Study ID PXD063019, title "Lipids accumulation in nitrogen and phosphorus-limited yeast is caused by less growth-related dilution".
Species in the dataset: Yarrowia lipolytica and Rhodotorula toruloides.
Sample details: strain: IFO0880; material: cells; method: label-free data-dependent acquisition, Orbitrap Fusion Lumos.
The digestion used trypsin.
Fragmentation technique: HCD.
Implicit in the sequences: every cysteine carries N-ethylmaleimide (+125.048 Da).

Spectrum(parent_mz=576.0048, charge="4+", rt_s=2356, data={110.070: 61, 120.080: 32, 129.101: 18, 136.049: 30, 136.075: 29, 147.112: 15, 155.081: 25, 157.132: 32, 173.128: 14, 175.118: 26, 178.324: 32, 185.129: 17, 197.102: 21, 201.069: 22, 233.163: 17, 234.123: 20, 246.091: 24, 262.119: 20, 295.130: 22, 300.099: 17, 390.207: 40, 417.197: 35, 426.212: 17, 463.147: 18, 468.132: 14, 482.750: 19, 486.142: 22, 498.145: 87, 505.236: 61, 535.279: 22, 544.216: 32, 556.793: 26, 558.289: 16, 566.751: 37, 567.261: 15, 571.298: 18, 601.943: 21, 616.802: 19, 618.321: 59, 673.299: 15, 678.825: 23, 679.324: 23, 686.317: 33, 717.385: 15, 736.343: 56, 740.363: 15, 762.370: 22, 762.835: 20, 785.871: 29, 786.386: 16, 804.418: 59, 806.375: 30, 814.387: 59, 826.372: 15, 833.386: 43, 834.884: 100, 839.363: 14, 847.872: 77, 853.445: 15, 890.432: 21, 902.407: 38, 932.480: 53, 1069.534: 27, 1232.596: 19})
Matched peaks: y14^2+ at 834.884 | immonium H at 110.070 | y4 at 505.236 | y7 at 804.418 | y5 at 618.321 | y8 at 932.480 | y3 at 390.207 | immonium F at 120.080 | y13^2+ at 806.375 | immonium Y at 136.075 | y9 at 1069.534 | y1 at 175.118 | y9^2+ at 535.279 | y10^2+ at 616.802 | y10 at 1232.596 | y6 at 717.385 | y14-NH3^2+ at 826.372
Potential peptides:
1. M(ox)NFSHGSYEYHQSVIDNTR - 99%
Mods: oxidation on M1; Theoretical neutral mass: 2299.9916 Da; Backbone bonds with an ion: 11 of 18; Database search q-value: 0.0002; Order not fixed by the main ion series: M1-H5, S7-E9, N17-T18